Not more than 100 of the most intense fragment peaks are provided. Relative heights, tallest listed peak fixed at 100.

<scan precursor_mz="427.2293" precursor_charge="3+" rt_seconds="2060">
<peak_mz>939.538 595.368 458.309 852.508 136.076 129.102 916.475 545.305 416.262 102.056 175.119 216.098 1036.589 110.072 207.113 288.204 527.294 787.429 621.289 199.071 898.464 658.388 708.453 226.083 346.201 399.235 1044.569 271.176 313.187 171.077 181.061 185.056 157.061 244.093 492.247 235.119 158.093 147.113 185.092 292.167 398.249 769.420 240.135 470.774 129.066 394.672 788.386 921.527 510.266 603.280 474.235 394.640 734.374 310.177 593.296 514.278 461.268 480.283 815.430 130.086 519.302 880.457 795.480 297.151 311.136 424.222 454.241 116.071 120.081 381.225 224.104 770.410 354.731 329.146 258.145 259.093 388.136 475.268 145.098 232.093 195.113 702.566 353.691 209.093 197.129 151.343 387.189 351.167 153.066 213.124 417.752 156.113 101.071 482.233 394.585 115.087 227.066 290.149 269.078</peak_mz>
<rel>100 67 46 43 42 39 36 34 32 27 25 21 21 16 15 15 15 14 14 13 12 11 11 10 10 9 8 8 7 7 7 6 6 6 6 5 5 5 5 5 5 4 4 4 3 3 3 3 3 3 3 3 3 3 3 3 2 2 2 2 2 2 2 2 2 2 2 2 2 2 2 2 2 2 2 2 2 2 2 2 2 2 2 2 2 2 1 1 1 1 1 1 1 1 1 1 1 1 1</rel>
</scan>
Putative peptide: NEPSGSLHGILR [very strong, 99%]
PTMs: none
Formula: C54H90N18O18
Explained intensity: 51%
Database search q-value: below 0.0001
Protein match: Threonine--tRNA ligase (thrS, A0A0B7GZ01)
Protein positions: 304-315
Assigned peaks: imm(E) 102.056; imm(H) 110.072; y1-NH3 158.093; y1 175.119; int. PS 185.092; a2 216.098; b2-H2O 226.083; b2-NH3 227.066; int. SGS 232.093; int. GSL-H2O 240.135; b2 244.093; int. GSL 258.145; y2-NH3 271.176; y2 288.204; int. PSGS 329.146; y10+++ 346.201; y6++ 354.731; y7++ 398.249; y8-H2O++ 417.752; y4 458.309; y9-H2O++ 461.268; y5 595.368; y6 708.453; y7 795.480; y8 852.508; y9-H2O 921.527; y9 939.538; y10 1036.589
Probably co-isolated: AYKEELEQLR (3+, m/z 426.89): y3 416.262; b4 492.247; y4 545.305; b5 621.289; y5 658.388; b6 734.374; y6 787.429; y7 916.475; y8 1044.569

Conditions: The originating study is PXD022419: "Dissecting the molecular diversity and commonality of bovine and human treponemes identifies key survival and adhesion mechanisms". Sample details: organism: Treponema phagedenis; material: cell pellet. Proteins were subjected to digestion with trypsin. The instrument was Q Exactive.